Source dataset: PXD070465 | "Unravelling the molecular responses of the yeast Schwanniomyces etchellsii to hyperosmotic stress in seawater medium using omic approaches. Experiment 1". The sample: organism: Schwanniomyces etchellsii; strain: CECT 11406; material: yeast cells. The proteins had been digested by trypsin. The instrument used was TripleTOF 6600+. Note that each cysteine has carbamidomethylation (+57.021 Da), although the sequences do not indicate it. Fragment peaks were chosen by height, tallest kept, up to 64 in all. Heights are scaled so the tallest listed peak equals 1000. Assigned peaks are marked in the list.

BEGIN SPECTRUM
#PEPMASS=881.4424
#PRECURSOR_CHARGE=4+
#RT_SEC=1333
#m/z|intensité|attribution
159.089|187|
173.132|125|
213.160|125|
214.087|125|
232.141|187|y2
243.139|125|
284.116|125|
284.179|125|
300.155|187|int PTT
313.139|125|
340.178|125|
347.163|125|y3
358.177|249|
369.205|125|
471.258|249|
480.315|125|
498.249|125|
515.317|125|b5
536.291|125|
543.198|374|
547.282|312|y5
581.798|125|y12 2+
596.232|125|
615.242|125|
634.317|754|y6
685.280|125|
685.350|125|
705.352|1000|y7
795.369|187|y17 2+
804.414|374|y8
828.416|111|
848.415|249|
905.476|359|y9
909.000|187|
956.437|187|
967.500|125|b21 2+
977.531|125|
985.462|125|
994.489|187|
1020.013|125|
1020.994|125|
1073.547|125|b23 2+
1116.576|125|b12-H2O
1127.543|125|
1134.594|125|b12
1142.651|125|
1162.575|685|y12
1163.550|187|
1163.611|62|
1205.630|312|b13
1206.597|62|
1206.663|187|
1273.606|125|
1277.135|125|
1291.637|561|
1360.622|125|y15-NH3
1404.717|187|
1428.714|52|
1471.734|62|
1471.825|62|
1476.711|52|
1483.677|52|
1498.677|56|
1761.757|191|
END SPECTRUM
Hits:
1. LKSSVASATTSTAPTTVSGSVPDAGSDAATVASSIDGR - 90%
Modified residues: none
Formula: C144H244N42O60
Share of listed intensity explained: 44%
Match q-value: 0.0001
Stretches of unproven order: L1-V5, A6-T12, P14-V21, P22-D23, A24-S26, D27-A29, S34-I35, G37-R38